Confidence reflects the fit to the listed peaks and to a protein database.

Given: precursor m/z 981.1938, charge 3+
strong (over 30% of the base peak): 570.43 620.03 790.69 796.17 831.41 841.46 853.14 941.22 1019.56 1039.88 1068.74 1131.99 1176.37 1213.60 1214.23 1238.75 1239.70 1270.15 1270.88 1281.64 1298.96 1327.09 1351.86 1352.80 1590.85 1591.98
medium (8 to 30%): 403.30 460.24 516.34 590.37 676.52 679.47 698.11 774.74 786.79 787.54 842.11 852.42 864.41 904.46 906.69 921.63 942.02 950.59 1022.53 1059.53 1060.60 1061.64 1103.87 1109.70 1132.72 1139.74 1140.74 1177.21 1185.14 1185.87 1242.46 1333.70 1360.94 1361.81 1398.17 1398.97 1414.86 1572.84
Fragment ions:
403.30: y3+
516.34: y4+
679.47: y5+
921.63: y7+
1022.53: y8+
1109.70: y9+
1281.64: y10+
698.11: y11++
1590.85: y13+
796.17: y13++
852.42: y14++
1139.74: b12+
1238.75: b13+
620.03: b13++
1351.86: b14+
676.52: b14++
774.74: b16++
831.41: b17++
1131.99: b22++
1213.60: b23++
1270.15: b24++
1327.09: b25++
904.46: y7-NH3+
1572.84: y13-H2O+
1140.74: b12+ isotope
1239.70: b13+ isotope
1352.80: b14+ isotope
1591.98: y13+ isotope
Top hit: QILGQLDGGSVAVLPVID[Carbamidomethyl]STNQYLLDR
Reliability: 90%
Modifications: carbamidomethylation on D18
Molecular formula: C129H213N35O43
Precursor mass error: +1.3 ppm
Explained intensity: 51%
Cleavages seen: 12 of 26
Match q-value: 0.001
Organism: Escherichia coli

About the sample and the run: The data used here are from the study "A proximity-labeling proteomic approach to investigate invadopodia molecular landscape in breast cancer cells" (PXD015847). Organism(s): Homo sapiens. The peptides come from proteins digested with trypsin. Instrument of acquisition: LTQ Orbitrap Velos. MS2 resolution: low (0.5 m/z tolerance).